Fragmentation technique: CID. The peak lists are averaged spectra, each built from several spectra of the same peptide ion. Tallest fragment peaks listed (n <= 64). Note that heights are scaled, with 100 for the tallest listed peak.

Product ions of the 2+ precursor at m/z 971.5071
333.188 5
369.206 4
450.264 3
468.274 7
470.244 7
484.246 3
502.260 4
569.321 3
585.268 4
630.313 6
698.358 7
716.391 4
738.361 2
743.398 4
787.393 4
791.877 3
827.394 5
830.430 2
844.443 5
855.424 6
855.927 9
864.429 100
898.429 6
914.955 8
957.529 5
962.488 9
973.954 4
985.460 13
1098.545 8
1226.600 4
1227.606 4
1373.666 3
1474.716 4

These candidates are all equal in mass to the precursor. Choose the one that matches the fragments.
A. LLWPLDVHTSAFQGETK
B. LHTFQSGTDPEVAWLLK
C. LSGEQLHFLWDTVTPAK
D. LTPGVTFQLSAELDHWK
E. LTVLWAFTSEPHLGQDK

D fits best. Matched b and y fragment ions: 2 for A, 2 for B, 2 for C, 20 for D and 3 for E.

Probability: 99%
Explained peaks: 333.19 -> y2, 369.21 -> b4, 450.26 -> b5-H2O, 468.27 -> b5, 470.24 -> y3, 502.26 -> internal PGVTF, 569.32 -> b6, 585.27 -> y4, 630.31 -> internal PGVTFQ, 698.36 -> y5, 716.39 -> b7, 787.39 -> y13^2, 827.39 -> y6, 844.44 -> b8, 855.42 -> y15-H2O^2, 855.93 -> y15-H2O^2 iso1, 864.43 -> y15^2, 898.43 -> y7, 914.96 -> y16^2, 957.53 -> b9, 962.49 -> precursor-H2O^2, 985.46 -> y8, 1098.55 -> y9, 1226.60 -> y10, 1227.61 -> b12-NH3, 1373.67 -> y11, 1474.72 -> y12